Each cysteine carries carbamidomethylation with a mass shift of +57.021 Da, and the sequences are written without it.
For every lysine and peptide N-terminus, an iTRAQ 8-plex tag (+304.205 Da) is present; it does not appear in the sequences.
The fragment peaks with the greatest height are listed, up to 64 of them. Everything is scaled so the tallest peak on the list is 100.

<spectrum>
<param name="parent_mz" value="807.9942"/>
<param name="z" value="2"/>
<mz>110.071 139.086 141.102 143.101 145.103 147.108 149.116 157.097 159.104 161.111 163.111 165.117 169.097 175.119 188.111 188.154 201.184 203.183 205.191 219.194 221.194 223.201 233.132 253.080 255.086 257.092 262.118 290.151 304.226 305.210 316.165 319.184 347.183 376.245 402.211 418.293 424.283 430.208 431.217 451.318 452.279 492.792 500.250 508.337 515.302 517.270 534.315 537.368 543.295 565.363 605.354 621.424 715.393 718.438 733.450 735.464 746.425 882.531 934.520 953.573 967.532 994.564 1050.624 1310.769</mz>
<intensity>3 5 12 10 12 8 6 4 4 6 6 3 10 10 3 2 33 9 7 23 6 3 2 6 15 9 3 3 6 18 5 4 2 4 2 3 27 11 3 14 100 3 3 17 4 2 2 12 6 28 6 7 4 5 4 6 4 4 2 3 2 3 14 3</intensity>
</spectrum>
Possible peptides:
1) FIPAFNLGK (prob. 99%)
Elemental formula: C64[13C]14H123N17[15N]2O17
Intensity explained: 53%
Backbone bonds with an ion: 8 of 8
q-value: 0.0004
Order taken from the database: none
Peak labels: 451.32: y1, 508.34: y2, 621.42: y3, 735.46: y4, 882.53: y5, 953.57: y6, 1050.62: y7, 452.28: b1, 565.36: b2, 733.45: b4, 994.56: b6, 718.44: y4-NH3, 424.28: a1, 537.37: a2, 141.10: int. PA-CO, 169.10: int. PA, 262.12: int. FN, 316.17: int. PAF, 430.21: int. PAFN, 305.21: cleaved tag

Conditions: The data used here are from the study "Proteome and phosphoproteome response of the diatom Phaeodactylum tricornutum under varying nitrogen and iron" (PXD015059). Species: Phaeodactylum tricornutum. Sample details: material: cells. Digestion: trypsin. Data acquired on LTQ Orbitrap Velos.